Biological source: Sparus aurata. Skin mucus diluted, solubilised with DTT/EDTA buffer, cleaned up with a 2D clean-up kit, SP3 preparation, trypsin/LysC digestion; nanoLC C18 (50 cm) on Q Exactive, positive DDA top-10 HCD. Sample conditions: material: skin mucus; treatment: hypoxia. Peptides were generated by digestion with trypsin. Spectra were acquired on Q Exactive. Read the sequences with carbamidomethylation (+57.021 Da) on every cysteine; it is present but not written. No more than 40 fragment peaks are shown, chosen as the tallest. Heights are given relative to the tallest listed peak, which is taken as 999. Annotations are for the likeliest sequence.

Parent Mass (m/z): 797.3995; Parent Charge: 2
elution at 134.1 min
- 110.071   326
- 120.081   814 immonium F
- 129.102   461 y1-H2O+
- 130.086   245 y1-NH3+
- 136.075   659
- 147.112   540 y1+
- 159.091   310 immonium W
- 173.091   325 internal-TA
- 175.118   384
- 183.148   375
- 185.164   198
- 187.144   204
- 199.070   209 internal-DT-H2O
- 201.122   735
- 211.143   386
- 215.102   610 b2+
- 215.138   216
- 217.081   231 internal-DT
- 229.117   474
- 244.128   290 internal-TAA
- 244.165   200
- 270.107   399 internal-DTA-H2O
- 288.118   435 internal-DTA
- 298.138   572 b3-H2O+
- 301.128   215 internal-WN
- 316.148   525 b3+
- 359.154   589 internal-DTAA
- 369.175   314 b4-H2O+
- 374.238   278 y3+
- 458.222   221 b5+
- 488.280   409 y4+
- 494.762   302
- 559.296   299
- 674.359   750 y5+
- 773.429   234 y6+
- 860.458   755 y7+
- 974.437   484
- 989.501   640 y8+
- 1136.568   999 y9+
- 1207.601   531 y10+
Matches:
1. VDTAAFESVWNNIK [very strong]
Modified residues: none; Intensity explained: 69%; Bond coverage: 11 of 13; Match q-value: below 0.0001; Protein's organism: Sparus aurata; Observed mass: 1592.784 Da; Order not fixed by the main ion series: V1-D2, N12-I13